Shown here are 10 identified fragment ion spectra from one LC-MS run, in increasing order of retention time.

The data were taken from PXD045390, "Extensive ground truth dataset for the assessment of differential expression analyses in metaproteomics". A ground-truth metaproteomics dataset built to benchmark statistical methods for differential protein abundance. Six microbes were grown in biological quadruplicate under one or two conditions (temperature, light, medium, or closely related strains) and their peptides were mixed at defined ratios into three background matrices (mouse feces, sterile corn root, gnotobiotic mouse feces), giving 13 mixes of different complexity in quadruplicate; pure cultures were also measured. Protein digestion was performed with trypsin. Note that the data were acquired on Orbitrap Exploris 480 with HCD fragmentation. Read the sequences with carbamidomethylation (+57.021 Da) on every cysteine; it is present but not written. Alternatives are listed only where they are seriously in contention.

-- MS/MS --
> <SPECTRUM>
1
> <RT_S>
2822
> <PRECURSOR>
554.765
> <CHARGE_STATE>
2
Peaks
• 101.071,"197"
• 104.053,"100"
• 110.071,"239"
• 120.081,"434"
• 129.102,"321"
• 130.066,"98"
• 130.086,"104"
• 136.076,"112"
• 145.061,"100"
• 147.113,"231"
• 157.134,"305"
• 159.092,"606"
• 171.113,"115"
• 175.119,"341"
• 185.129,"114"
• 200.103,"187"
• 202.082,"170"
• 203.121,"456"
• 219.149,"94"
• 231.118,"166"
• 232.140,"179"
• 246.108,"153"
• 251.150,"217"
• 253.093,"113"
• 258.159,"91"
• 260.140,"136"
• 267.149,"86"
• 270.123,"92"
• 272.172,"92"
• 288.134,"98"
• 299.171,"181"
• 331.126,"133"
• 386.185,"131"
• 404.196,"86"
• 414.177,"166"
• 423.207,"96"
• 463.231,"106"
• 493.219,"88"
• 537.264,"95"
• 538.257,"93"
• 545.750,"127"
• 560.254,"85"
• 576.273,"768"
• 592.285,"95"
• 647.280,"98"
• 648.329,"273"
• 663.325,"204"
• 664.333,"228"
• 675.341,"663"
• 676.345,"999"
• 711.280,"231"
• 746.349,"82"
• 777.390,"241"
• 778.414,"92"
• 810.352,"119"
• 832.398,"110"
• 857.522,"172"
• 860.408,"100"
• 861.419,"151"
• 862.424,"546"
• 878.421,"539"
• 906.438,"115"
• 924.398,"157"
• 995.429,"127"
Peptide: IGQVCADAM[Oxidation]K (probable)
Peak annotations: immonium Q 101.071; immonium M 104.053; y1-H2O 129.102; y1-NH3 130.086; y1 147.113; b2 171.113; b3 299.171; parent-H2O(2+) 545.750; y6-CH4SO 647.280; y6 711.280; y7 810.352; y9 995.429
Probable second peptide in the scan: SGTWVNTEGR (2+, m/z 553.76): b2 145.061; y1 175.119; y2 232.140; b3 246.108; y5 576.273; y6 675.341; b7 746.349; y7 861.419

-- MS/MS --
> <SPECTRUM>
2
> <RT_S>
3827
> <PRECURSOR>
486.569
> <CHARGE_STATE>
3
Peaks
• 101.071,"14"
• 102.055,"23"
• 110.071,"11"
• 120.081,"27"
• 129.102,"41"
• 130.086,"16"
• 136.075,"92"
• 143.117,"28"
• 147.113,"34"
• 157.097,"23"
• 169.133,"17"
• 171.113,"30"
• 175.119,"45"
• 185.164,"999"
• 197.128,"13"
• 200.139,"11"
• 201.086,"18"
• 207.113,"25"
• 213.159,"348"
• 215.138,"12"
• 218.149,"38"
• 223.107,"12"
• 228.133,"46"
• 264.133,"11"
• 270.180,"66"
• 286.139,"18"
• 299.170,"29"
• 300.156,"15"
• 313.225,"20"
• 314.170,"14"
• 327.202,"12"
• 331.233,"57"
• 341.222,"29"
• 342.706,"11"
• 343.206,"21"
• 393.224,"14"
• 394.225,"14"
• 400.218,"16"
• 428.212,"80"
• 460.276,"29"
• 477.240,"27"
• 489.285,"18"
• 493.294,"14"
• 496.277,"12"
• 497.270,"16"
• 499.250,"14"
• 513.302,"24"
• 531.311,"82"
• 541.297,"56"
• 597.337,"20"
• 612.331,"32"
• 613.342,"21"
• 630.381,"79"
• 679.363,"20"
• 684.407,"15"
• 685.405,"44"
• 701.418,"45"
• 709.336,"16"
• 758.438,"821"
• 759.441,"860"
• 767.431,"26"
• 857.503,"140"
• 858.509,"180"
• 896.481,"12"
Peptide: YADDPEGLEAHLK (probable)
Peak annotations: immonium E 102.055; immonium H 110.071; y1-H2O 129.102; y1-NH3 130.086; immonium Y 136.075; y1 147.113; a2 207.113; y5(2+) 299.170; y9(2+) 497.270; y5 597.337; y7 767.431; y8 896.481
Probable second peptide in the scan: IVGAVAEIAK (2+, m/z 485.80): b2 213.159; y2 218.149; b3 270.180; y3 331.233; y4 460.276; y5 531.311; y6 630.381; y7 701.418; y8 758.438; y9 857.503

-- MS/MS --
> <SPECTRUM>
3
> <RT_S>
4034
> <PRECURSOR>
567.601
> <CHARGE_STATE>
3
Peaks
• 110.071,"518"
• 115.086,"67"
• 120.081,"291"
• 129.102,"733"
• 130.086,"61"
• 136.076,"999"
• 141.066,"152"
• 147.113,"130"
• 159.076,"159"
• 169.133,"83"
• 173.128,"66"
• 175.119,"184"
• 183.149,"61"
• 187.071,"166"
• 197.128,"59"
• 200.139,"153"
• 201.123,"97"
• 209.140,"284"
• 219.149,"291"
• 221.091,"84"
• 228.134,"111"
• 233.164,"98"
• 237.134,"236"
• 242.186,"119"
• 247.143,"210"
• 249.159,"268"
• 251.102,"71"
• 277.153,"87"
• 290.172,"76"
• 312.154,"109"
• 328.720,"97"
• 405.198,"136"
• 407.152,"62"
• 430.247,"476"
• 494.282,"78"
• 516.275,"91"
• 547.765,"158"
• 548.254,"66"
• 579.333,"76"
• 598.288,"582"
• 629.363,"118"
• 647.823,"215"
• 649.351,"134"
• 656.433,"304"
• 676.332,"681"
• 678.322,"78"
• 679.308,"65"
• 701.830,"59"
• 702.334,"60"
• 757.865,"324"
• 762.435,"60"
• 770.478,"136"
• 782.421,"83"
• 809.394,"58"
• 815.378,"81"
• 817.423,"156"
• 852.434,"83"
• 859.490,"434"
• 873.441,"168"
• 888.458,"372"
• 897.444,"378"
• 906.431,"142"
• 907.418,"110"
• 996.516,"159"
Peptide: ADYGVTGLDAEDYRR (confident)
Peak annotations: immonium Y 136.076; a2 159.076; y1 175.119; b2 187.071; y6(2+) 405.198; b4 407.152; y3 494.282; y9(2+) 547.765; y10(2+) 598.288; y11(2+) 647.823; y12(2+) 676.332; y13(2+) 757.865; y6 809.394; y14(2+) 815.378

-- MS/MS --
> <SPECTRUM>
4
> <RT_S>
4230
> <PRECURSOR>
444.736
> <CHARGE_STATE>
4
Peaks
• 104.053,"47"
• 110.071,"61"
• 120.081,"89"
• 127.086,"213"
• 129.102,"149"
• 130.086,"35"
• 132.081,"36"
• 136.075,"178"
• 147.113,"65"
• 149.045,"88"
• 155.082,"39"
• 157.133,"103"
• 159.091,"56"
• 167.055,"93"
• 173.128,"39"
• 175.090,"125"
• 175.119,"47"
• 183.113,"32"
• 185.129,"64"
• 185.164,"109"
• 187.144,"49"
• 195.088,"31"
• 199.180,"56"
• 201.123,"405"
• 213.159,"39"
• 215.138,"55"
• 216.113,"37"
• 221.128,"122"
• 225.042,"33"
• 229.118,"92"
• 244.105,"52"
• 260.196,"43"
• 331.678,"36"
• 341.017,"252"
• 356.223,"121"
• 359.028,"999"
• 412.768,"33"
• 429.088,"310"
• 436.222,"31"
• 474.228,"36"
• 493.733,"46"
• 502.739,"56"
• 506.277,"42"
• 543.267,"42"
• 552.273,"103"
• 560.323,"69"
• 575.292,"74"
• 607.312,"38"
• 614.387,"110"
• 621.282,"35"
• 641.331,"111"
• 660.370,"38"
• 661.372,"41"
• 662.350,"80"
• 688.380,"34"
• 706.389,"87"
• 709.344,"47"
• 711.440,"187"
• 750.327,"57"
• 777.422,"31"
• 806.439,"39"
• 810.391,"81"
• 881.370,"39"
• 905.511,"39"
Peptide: AMDKDLYDLPPKELK (probable)
Peak annotations: immonium M 104.053; y1-H2O 129.102; y1-NH3 130.086; immonium Y 136.075; y1 147.113; a2 175.090; y2 260.196; y6(2+) 356.223; y7(2+) 412.768; y5 614.387; y6 711.440

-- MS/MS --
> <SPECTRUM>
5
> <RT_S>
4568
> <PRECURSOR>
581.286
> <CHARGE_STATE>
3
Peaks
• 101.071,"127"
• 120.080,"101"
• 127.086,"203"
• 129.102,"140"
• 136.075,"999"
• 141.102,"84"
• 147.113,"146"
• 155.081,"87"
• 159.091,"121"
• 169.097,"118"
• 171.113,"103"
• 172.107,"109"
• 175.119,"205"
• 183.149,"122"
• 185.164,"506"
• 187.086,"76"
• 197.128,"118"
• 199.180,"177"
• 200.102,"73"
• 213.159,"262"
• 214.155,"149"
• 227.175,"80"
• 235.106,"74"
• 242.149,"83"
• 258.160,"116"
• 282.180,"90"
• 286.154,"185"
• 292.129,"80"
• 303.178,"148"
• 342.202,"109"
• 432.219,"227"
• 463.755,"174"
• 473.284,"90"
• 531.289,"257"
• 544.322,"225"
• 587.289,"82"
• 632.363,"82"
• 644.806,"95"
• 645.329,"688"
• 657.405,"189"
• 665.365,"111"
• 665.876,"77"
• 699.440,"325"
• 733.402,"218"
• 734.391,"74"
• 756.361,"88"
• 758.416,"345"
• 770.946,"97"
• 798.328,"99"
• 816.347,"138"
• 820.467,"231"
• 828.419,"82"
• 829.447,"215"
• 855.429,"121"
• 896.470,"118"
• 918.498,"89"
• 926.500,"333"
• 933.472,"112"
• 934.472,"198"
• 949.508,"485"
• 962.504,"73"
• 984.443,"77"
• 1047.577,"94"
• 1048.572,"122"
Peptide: VWEEANSPALNVEQR (confident)
Peak annotations: immonium Q 101.071; immonium W 159.091; y1 175.119; a2 258.160; internal PAL 282.180; b2 286.154; y2 303.178; y3 432.219; y8(2+) 463.755; y4 531.289; y5 645.329; y6 758.416; b7-H2O 798.328; b7 816.347; y7 829.447; y8 926.500; b9 984.443
Probable second peptide in the scan: IVEYLAVQAR (2+, m/z 581.33): b2 213.159; b3 342.202; y4 473.284; y5 544.322; y6 657.405; y7 820.467; y8 949.508; y9 1048.572

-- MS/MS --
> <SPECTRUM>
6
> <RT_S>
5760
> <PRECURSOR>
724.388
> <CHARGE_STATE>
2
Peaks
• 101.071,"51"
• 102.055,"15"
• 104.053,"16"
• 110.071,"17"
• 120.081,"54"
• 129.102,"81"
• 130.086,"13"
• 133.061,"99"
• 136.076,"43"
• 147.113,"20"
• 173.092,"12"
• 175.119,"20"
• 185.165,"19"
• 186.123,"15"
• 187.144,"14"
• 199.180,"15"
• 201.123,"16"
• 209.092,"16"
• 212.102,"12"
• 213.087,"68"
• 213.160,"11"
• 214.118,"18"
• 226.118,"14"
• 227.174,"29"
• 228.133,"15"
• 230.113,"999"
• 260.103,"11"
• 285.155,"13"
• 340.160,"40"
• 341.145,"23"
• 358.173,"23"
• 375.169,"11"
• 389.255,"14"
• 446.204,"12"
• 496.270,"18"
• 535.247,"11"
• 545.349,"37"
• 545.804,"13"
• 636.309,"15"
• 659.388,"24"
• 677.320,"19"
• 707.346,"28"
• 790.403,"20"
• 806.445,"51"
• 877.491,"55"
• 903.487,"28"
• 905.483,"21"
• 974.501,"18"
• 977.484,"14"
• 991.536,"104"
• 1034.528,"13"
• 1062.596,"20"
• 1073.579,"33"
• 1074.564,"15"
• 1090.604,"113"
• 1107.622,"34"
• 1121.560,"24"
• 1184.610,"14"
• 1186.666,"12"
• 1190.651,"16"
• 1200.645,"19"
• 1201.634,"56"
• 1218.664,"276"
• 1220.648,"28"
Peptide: TCLAVILAAGDSTR (probable)
Peak annotations: y1 175.119; b3 375.169; b4 446.204; y5 535.247; y7 677.320; y8 790.403; y9 903.487; y11 1073.579; y12 1186.666

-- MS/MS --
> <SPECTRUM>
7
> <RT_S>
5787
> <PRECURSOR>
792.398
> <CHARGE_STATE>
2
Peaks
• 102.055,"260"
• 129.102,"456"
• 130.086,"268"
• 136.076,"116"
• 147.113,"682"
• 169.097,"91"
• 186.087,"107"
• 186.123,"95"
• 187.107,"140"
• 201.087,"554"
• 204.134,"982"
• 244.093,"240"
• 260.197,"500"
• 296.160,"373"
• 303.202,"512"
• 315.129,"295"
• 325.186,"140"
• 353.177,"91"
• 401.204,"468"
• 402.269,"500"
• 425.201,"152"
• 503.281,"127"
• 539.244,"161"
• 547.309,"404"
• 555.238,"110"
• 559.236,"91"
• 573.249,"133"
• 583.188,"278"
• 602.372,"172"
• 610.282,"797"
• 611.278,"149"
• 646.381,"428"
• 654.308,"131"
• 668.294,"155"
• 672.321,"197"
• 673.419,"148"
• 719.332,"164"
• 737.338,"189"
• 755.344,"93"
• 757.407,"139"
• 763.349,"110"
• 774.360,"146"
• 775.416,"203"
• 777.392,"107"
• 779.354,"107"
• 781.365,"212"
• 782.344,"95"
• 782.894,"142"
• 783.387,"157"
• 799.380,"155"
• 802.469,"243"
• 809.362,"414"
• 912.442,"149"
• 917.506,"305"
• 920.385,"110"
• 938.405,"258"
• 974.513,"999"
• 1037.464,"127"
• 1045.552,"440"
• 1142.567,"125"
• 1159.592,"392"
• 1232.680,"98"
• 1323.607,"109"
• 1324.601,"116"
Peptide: [Gln->pyro-Glu]-QIAENAGDEASIVVGK (confident)
Peak annotations: immonium E 102.055; y1-H2O 129.102; y1-NH3 130.086; y1 147.113; internal NA 186.087; y2-H2O 186.123; y2-NH3 187.107; internal AE 201.087; y2 204.134; internal EN 244.093; b3 296.160; y3 303.202; internal AEN 315.129; internal EASI 401.204; y4 402.269; b4 425.201; b5 539.244; b6 610.282; y7 673.419; parent-H2O(2+) 783.387; y8 802.469; y10 974.513; y11 1045.552; y12-NH3 1142.567; y12 1159.592

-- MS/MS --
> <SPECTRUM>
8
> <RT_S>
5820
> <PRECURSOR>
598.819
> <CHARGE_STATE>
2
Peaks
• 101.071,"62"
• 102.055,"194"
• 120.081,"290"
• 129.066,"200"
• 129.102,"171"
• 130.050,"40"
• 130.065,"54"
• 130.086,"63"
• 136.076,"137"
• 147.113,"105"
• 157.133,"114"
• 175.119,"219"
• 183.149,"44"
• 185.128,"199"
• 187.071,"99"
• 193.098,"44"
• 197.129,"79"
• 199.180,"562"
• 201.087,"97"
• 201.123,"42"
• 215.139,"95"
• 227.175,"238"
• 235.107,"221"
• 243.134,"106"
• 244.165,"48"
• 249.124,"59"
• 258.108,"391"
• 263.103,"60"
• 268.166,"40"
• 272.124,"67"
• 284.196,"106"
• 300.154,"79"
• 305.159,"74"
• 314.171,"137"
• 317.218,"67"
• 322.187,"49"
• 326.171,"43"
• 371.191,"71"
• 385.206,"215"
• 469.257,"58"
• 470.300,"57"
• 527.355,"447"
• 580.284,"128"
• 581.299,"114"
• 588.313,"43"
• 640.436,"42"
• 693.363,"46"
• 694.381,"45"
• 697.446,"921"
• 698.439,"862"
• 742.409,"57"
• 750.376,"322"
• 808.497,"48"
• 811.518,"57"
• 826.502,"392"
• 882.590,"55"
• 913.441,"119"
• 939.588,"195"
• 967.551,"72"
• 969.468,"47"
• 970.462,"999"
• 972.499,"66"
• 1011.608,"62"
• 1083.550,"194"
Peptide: ILGYGLEEFR (confident)
Peak annotations: immonium E 102.055; immonium F 120.081; immonium Y 136.076; y1 175.119; a2 199.180; b2 227.175; b3 284.196; internal GLE 300.154; y2-NH3 305.159; y2 322.187; y5 693.363; y6 750.376; y7 913.441; y8 970.462; y9 1083.550
Probable second peptide in the scan: AGELEGIPLGIK (2+, m/z 598.85): b2 129.066; y1 147.113; b3 258.108; y3 317.218; b4 371.191; y5 527.355; y6 640.436; y8 826.502; y9 939.588

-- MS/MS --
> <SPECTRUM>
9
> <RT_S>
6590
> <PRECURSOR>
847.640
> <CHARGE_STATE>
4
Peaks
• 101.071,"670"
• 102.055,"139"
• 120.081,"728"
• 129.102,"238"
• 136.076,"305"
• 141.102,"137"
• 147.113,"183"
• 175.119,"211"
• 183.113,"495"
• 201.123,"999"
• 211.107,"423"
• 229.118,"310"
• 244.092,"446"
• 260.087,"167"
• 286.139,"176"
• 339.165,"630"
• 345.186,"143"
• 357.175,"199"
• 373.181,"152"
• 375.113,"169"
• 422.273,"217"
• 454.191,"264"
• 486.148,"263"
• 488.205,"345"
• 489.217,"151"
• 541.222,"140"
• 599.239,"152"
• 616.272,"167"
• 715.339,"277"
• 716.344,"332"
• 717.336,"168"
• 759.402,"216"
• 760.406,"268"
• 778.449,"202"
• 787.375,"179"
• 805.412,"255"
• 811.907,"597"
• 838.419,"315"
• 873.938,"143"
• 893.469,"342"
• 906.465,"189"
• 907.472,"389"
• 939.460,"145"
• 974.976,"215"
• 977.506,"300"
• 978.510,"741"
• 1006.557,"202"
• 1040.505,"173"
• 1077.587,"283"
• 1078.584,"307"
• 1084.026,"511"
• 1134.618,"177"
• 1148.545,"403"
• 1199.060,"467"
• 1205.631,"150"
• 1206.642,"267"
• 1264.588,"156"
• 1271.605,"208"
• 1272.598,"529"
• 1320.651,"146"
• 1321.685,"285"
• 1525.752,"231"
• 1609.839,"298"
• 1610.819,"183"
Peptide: EVQDSDGLFTESMAMHPSQYGALDLQDFKK (confident)
Peak annotations: immonium Q 101.071; a1 102.055; immonium F 120.081; y1-H2O 129.102; immonium Y 136.076; y1 147.113; a2 201.123; b2-H2O 211.107; b2 229.118; internal QD 244.092; internal SDG 260.087; internal DGL 286.139; b3-H2O 339.165; b3 357.175; internal DSDG 375.113; y3 422.273; b4-H2O 454.191; b5-H2O 541.222; y6 778.449; y14(2+) 805.412; y15(2+) 873.938; y7 893.469; y16(2+) 939.460; y17(2+) 974.976; y8 1006.557; y18(2+) 1040.505; y9 1077.587; y9 isotope 1078.584; y19(2+) 1084.026; y10 1134.618; y20(2+) 1148.545; y21(2+) 1199.060; y22(2+) 1272.598; y23-NH3(2+) 1320.651; y14 1609.839
Probable second peptide in the scan: APGFDQVAFGDIEAVR (2+, m/z 846.42): y1 175.119; b6 616.272; b7 715.339; y7 759.402; y8 906.465; y9 977.506

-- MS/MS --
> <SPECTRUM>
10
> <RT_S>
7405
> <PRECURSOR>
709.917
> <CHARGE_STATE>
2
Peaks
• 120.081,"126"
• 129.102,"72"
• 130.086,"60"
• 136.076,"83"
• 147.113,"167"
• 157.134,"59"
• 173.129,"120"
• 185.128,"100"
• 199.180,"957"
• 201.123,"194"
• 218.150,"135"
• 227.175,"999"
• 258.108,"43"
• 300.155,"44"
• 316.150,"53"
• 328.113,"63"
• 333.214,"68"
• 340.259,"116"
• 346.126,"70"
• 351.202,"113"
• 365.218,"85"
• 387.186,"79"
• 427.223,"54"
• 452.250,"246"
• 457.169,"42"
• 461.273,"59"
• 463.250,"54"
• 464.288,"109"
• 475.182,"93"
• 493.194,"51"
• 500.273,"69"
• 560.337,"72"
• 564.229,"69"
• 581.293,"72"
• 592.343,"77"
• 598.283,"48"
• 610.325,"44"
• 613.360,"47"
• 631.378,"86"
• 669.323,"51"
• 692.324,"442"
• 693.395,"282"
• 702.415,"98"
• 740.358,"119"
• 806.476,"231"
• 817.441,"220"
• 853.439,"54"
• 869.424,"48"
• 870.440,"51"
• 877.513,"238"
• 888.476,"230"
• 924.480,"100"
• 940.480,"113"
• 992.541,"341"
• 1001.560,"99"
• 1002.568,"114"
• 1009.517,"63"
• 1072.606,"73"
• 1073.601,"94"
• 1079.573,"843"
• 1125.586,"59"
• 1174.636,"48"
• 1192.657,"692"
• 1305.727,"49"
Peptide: LLLSDALTQLGFK (confident)
Peak annotations: immonium F 120.081; y1-H2O 129.102; y1-NH3 130.086; y1 147.113; internal AL-CO 157.134; internal AL 185.128; a2 199.180; b2 227.175; internal DAL 300.155; internal LSD 316.150; b3 340.259; y3 351.202; internal LSDA 387.186; y4 464.288; y5 592.343; b6 613.360; y6 693.395; y7 806.476; y8 877.513; y9 992.541; y10 1079.573; y11-H2O 1174.636; y11 1192.657
Probable second peptide in the scan: ISPSGADGLAALALADAAVQSVK (3+, m/z 709.05): b2 201.123; y3 333.214; y4 461.273; y5 560.337; y6 631.378; y7 702.415; y8 817.441; y9 888.476; y10 1001.560; y11 1072.606